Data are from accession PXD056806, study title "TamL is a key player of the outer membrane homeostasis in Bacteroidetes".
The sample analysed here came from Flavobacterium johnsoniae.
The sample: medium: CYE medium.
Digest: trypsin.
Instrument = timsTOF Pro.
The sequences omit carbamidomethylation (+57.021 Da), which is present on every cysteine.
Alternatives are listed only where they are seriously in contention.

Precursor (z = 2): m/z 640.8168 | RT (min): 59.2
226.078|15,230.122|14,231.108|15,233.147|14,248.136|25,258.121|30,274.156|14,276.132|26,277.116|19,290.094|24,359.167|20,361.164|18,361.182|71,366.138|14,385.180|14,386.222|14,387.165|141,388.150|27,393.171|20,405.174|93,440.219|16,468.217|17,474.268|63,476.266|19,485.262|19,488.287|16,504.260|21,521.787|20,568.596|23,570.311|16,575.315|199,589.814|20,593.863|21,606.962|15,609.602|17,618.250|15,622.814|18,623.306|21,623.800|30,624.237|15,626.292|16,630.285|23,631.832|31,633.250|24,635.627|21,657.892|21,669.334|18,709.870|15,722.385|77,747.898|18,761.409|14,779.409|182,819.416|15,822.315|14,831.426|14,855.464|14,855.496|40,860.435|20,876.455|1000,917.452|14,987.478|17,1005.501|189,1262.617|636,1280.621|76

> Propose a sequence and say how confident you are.
QFEPGFTLGER (0.99)

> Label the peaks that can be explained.
y8+	876.455
y5+	575.315
y9+	1005.501
y7+	779.409
b3-H2O+	387.165
b3+	405.174
y6+	722.385
parent+	1280.621
y3+	361.182
y4+	474.268
b2-H2O+	258.121
b3-NH3+	388.150
b2+	276.132
a2+	248.136
internal FE	277.116
y9-H2O+	987.478

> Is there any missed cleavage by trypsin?
No missed cleavages.

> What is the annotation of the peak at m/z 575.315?
For m/z 575.315, the assignment is y5+: the last 5 residues (TLGER), charge 1+.

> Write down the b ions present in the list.
b2 and b3.